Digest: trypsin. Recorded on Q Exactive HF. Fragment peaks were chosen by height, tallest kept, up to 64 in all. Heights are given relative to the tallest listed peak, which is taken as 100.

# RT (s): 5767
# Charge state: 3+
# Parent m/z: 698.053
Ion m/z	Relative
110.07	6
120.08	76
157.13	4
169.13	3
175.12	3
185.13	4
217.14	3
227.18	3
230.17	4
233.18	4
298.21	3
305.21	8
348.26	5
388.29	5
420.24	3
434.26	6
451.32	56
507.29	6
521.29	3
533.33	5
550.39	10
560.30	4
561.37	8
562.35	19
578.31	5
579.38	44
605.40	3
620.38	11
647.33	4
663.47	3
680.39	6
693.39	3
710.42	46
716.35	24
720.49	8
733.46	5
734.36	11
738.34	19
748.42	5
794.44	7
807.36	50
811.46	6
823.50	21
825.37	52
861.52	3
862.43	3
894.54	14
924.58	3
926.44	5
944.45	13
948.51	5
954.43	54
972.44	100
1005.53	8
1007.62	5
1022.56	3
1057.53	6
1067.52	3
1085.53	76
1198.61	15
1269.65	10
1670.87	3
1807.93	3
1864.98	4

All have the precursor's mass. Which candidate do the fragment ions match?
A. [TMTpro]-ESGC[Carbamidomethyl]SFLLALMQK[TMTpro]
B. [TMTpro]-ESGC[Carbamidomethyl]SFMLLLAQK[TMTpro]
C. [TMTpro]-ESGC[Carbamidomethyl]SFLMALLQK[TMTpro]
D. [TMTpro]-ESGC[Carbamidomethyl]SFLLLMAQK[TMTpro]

It is A, [TMTpro]-ESGC[Carbamidomethyl]SFLLALMQK[TMTpro].

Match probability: 99%
Peaks accounted for: y1 (451.32), y2 (579.38), y3 (710.42), y4 (823.50), y5 (894.54), y6 (1007.62), b1 (434.26), b2 (521.29), b3 (578.31), b4 (738.34), b5 (825.37), b6 (972.44), b7 (1085.53), b8 (1198.61), b9 (1269.65), y2-H2O (561.37), y2-NH3 (562.35), y3-NH3 (693.39), b3-H2O (560.30), b5-H2O (807.36), b6-H2O (954.43), b7-H2O (1067.52), a6 (944.45), a7 (1057.53), int(LA-CO) (157.13), int(LA) (185.13), int(LL) (227.18), int(LLA) (298.21), F immonium (120.08), cleaved tag (305.21)